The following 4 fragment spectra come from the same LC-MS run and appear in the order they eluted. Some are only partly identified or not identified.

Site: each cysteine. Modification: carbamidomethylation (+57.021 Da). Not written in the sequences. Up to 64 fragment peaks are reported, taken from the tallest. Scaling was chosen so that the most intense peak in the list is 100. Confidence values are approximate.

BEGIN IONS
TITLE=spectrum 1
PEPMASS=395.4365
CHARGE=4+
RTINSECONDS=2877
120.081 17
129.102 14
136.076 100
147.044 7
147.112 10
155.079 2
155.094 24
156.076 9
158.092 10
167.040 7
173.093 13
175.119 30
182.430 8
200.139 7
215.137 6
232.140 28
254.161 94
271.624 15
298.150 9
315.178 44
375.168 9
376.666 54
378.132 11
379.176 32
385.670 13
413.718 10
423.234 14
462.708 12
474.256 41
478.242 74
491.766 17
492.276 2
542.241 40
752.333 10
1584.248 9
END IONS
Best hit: RPHT(+79.97)PTPGIYM(+15.99)GR 0.70; alternatively RPHTPT(+79.97)PGIYM(+15.99)GR 0.30
Ion assignments (top candidate):
mz,ion
175.119,y1
232.140,y2
379.176,y3
542.241,y4
271.624,y4++
254.161,b2
385.670,b6++
462.708,b8++
158.092,y1-NH3
315.178,y3-CH4SO
478.242,y4-CH4SO
474.256,b4-H3PO4
752.333,b6-H2O
376.666,b6-H2O++
413.718,b8-H3PO4++
136.076,Y immonium

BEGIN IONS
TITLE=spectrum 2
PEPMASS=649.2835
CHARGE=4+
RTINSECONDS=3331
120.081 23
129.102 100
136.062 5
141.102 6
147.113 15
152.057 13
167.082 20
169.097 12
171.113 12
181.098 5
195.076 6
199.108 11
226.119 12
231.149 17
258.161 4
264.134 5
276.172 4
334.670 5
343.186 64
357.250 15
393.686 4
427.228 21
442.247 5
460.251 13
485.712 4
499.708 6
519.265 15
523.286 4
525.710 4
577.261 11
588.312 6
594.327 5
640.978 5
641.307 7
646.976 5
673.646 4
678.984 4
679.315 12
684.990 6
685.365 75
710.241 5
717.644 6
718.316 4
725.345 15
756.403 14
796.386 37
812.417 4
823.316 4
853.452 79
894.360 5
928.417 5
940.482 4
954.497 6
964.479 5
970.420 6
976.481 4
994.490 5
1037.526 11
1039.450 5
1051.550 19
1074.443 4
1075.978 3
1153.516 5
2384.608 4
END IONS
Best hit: KFPSPPHSSNGHS(+79.97)PQDTSTS(+79.97)PIK at M+1 0.35; alternatively KFPSPPHS(+79.97)SNGHSPQDTSTS(+79.97)PIK at M+1 0.10; alternatively KFPSPPHSSNGHS(+79.97)PQDTS(+79.97)TSPIK at M+1 0.10; alternatively KFPSPPHSS(+79.97)NGHSPQDTSTS(+79.97)PIK at M+1 0.10
Ion assignments (top candidate):
mz,ion
147.113,y1
357.250,y3
1153.516,y10
577.261,y10++
276.172,b2
129.102,y1-H2O
258.161,b2-H2O
442.247,b4-H2O
120.081,F immonium

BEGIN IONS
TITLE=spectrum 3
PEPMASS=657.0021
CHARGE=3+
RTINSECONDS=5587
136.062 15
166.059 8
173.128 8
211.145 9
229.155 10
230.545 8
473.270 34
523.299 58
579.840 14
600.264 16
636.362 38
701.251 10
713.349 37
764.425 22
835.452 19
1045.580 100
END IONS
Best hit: GS(+79.97)TGDTVLLPLAQGGHRPL 0.35; alternatively GSTGDT(+79.97)VLLPLAQGGHRPL 0.35; alternatively GST(+79.97)GDTVLLPLAQGGHRPL 0.20
Ion assignments (top candidate):
mz,ion
229.155,y2
636.362,y6
835.452,y8
1045.580,y10
523.299,y10++
579.840,y11++
211.145,y2-H2O
600.264,b7-H3PO4
713.349,b8-H3PO4

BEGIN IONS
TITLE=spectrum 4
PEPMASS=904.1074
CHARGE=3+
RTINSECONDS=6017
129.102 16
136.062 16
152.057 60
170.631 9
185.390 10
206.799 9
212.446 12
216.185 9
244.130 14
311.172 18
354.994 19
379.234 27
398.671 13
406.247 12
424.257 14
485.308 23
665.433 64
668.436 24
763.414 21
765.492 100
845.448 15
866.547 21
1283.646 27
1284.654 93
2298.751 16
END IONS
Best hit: KAS(+79.97)LVALPEQTAS(+79.97)EEETPPPLLTK at M+1 0.35; alternatively KAS(+79.97)LVALPEQT(+79.97)ASEEETPPPLLTK at M+1 0.15; alternatively KAS(+79.97)LVALPEQTASEEET(+79.97)PPPLLTK at M+1 0.05
Ion assignments (top candidate):
mz,ion
668.436,y6
765.492,y7
866.547,y8
763.414,b7
129.102,y1-H2O
665.433,b7-H3PO4

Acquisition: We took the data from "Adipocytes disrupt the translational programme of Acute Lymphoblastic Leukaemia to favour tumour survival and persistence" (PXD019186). Sampled organism(s): Homo sapiens. Conditions of this sample: strain: Nalm-6; material: leukaemia cells isolated from co-culture; health: acute lymphoblastic leukaemia; medium: RPMI 1640 with 10% FBS; extract: phosphopeptides (TiO2 enrichment). Proteins were proteolysed with trypsin. The instrument in this experiment was Q Exactive.